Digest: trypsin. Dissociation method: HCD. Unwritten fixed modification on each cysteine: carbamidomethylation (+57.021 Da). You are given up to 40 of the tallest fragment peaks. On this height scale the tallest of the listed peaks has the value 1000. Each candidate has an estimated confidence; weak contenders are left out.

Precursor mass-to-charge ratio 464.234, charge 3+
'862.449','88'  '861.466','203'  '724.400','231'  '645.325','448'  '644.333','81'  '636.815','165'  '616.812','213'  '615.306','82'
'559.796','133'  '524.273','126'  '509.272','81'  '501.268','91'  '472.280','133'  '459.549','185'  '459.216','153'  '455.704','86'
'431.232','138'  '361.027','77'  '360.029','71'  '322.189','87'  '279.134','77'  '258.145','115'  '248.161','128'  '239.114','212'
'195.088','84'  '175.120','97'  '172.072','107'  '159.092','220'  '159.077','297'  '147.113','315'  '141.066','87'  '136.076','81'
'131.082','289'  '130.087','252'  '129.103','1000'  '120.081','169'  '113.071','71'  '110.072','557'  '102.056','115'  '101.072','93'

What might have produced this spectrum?
TGNAWHSKNFTK, 99%

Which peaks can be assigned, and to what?
  110.072 imm. H
  120.081 imm. F
  129.103 y1-18
  130.087 y1-17
  131.082 a2
  141.066 b2-18
  147.113 y1
  159.077 b2
  159.092 imm. W
  172.072 int. GN
  248.161 y2
  431.232 y7(2+)
  509.272 y4
  524.273 y8(2+)
  559.796 y9(2+)
  616.812 y10(2+)
  636.815 y11-17(2+)
  645.325 y11(2+)
  724.400 y6
  861.466 y7

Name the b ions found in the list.
b2.

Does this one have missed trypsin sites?
1; cleavage was missed after K8.

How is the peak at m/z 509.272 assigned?
The signal at m/z 509.272 is annotated y4: the last 4 residues (NFTK), charge 1+.

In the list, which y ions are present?
y1, y2, y4, y6, y7, y8, y9, y10 and y11.